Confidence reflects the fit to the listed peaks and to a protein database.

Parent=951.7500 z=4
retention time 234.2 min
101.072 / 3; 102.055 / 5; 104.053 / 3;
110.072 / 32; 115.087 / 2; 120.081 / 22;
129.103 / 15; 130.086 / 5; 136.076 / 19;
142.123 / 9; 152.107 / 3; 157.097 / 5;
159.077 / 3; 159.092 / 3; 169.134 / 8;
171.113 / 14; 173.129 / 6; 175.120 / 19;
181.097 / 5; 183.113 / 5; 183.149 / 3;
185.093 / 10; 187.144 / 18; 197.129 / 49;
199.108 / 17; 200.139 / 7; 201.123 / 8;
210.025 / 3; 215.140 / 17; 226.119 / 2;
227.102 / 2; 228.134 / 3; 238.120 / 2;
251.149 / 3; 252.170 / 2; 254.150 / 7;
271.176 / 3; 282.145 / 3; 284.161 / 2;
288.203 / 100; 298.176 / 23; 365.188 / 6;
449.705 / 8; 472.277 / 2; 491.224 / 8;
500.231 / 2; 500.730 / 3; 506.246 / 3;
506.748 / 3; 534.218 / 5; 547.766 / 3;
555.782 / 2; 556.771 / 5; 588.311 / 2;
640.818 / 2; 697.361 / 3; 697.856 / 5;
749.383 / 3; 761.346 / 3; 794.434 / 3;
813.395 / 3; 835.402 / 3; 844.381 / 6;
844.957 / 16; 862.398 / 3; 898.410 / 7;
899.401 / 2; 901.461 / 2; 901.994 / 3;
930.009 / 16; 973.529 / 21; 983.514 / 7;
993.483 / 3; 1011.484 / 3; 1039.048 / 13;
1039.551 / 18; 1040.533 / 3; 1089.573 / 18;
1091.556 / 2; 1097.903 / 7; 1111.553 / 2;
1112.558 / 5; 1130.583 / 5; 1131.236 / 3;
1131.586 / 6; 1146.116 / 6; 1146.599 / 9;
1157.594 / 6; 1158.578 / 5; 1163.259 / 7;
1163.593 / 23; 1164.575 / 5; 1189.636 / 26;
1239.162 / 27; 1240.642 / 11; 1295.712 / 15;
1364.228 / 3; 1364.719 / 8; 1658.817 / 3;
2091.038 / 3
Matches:
* LTTPTYGDLNHLVSLTMSGITTSLRFPGQLNADLR at M+1 (80%)
* LTTPTYGDLN(deam)HLVSLTMSGITTSLRFPGQLNADLR (10%)
Protein match: Tubulin beta-1 chain (TUBB1, Q9H4B7); Position in protein: 217-251; Taxon: Homo sapiens
Annotation (top candidate):
- Imm-Q, 101.072
- Imm-M, 104.053
- Imm-H, 110.072
- Imm-F, 120.081
- Imm-Y, 136.076
- internal GI, 171.113
- internal SL-CO, 173.129
- y1, 175.120
- internal TP-H2O, 181.097
- internal SL-H2O, 183.113
- a2, 187.144
- b2-H2O, 197.129
- internal TP, 199.108
- internal LN-CO, 200.139
- internal SL, 201.123
- b2, 215.140
- internal LN, 228.134
- internal HL, 251.149
- y2-NH3, 271.176
- y2, 288.203
- b3-H2O, 298.176
- internal PTYGD, 534.218
- y5, 588.311
- y14 2+, 794.434
- y15 2+, 844.957
- y17 2+, 930.009
- y18 2+, 973.529
- y9, 983.514
- y19 2+, 1039.048
- y19 2+ M+1, 1039.551
- y20 2+, 1089.573
- y10, 1130.583
- y10 M+1, 1131.586
- y21 2+, 1146.116
- y32 3+, 1163.259
- y32 3+ M+1, 1163.593
- y22 2+, 1189.636
- y23 2+, 1239.162
- y24 2+, 1295.712
- y25 2+, 1364.228
- y25 2+ M+1, 1364.719

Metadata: Sample: Homo sapiens. Proteins were proteolysed with trypsin. Peptide fragmentation: HCD.